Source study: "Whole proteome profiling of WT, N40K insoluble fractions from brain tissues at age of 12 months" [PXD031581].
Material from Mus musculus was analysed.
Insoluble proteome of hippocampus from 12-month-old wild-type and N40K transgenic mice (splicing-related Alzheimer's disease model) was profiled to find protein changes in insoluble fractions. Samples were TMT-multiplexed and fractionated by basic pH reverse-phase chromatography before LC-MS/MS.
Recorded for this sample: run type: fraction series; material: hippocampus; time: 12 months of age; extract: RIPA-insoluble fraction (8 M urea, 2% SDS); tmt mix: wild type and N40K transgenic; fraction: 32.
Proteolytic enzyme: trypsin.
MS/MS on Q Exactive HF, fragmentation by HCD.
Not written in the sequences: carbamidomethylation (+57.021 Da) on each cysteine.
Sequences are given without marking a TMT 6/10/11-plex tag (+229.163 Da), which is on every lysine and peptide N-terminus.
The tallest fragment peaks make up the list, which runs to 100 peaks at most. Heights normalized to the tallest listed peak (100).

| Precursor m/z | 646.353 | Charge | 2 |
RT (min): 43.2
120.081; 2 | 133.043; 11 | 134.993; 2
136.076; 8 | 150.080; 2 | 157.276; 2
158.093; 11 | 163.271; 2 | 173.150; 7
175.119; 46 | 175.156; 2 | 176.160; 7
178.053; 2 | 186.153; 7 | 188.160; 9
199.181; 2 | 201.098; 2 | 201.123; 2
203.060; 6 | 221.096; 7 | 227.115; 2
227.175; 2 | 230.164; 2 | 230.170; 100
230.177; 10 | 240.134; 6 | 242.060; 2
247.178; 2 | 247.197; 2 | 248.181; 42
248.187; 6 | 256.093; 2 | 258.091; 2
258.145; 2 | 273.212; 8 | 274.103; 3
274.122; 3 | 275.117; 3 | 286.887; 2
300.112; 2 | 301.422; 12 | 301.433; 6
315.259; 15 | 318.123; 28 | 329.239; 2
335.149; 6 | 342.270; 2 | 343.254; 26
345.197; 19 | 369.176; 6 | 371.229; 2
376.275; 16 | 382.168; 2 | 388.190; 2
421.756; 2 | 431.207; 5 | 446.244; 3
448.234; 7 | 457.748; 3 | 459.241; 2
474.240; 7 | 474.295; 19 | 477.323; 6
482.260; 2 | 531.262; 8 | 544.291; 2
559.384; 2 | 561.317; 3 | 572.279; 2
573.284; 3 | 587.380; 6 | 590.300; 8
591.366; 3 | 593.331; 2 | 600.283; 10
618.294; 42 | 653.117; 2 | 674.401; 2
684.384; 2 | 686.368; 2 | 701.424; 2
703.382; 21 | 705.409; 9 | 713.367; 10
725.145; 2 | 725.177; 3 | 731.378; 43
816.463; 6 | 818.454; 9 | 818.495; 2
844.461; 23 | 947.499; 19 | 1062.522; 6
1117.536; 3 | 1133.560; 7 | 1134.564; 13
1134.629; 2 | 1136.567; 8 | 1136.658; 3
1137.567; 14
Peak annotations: 133.04 [imm C(cam)], 158.09 [y1-NH3], 175.12 [y1], 230.17 [whole tag], 240.13 [int(GSL-H2O)], 256.09 [int(EGS-H2O)], 258.15 [int(GSL)], 274.10 [int(EGS)], 318.12 [y2-NH3], 335.15 [y2], 345.20 [b1], 371.23 [int(GSLL)], 431.21 [y3-NH3], 446.24 [a2], 448.23 [y3], 474.24 [b2], 531.26 [b3], 544.29 [y4-NH3], 561.32 [y4], 590.30 [a4], 600.28 [b4-H2O], 618.29 [b4], 674.40 [y5], 703.38 [a5], 713.37 [b5-H2O], 731.38 [b5], 816.46 [a6], 818.45 [y7], 844.46 [b6], 947.50 [y8]
Shortlist:
1) DEGSLLLCR - fairly high
Formula: C51[13C]4H95N14[15N]O18S
Theoretical neutral mass: 1290.6805 Da
Explained intensity: 55%
Bond coverage: 8 of 8
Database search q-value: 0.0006
Source protein: Protein tyrosine phosphatase domain-containing protein 1 (Ptpdc1, Q6NZK8)
Location: 469-477
Taxon: Mus musculus
Neutral mass: 1290.691 Da
Order not shown by the fragments: none